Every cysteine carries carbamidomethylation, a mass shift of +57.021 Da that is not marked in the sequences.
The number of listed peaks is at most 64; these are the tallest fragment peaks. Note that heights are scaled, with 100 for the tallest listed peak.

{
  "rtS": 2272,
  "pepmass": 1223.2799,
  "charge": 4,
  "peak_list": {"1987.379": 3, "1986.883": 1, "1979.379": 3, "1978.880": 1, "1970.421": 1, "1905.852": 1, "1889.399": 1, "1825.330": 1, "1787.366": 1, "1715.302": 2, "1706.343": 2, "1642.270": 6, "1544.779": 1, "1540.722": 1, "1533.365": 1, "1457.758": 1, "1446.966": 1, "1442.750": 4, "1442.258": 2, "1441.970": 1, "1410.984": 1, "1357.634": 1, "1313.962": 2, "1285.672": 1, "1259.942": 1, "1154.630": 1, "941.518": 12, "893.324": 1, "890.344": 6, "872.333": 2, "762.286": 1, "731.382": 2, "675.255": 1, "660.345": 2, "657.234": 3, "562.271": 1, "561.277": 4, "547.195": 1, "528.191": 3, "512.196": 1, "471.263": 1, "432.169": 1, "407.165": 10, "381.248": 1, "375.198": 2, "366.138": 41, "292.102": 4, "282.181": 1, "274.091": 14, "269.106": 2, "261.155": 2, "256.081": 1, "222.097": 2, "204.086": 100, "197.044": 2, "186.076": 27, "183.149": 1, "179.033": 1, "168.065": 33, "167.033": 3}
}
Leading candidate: MHYDQSQPPYYNVTAMNVPIAVWNGGK with an N-glycan of about 1810 Da, composition not settled [fairly high, 90%]
Peak identities:
| m/z | ion |
|---|---|
| 261.155 | y3 |
| 375.198 | y4 |
| 561.277 | y5 |
| 660.345 | y6 |
| 731.382 | y7 |
| 941.518 | y9 |
| 471.263 | y9 2+ |
| 1154.630 | y11 |
| 1285.672 | y12 |
| 1457.758 | y14 |
| 269.106 | b2 |
| 432.169 | b3 |
| 547.195 | b4 |
| 675.255 | b5 |
| 762.286 | b6 |
| 890.344 | b7 |
| 872.333 | b7-H2O |
| 168.065 | HexNAc-2H2O oxonium |
| 186.076 | HexNAc-H2O oxonium |
| 204.086 | HexNAc oxonium |
| 366.138 | HexHexNAc oxonium |
| 512.196 | HexHexNAcFuc oxonium |
| 528.191 | Hex2HexNAc oxonium |
| 1540.722 | Y0 2+ |
| 1642.270 | Y1 2+ |
| 1715.302 | Y1+Fuc 2+ |
| 1905.852 | Y4 2+ |
| 1986.883 | Y5 2+ |
| 282.181 | int(PIA) |
| 381.248 | int(VPIA) |
| 1987.379 | Y5 2+ iso1 |

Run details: Protease used: trypsin. Fragmentation technique: HCD.